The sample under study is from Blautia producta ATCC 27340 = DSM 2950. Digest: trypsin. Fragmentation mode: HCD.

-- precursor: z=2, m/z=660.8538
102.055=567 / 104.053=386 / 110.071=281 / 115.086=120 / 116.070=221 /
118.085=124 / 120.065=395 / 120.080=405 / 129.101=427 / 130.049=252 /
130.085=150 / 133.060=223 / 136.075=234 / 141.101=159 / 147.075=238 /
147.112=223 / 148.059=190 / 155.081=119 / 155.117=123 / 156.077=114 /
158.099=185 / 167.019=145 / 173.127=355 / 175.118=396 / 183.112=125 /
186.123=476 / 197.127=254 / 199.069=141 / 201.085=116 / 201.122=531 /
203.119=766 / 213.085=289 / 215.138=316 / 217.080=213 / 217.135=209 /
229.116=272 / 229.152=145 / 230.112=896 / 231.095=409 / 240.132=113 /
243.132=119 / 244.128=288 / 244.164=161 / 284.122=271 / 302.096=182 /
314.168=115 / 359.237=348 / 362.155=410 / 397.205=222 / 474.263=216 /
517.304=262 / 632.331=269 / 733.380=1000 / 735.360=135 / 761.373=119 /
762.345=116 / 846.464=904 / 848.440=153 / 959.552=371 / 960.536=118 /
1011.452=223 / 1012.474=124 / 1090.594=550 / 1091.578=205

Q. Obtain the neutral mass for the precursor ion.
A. First m/z − 1.00728, then × 2: 1319.693 Da.

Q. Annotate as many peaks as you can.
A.
- 175.118: y1 +R
- 359.237: y3 +AI
- 517.304: y5 +SA
- 632.331: y6 +D
- 733.380: y7 +T
- 846.464: y8 +L
- 959.552: y9 +L
- 1090.594: y10 +M
- 362.155: b3 +MVM
- 203.119: a2
- 230.112: SAA internal
- 104.053: M immonium

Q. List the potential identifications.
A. MVMLLTDSAAIR - near certain, 99%

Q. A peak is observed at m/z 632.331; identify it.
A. m/z 632.331 is identified as y6, representing the last 6 residues (DSAAIR), charge 1+.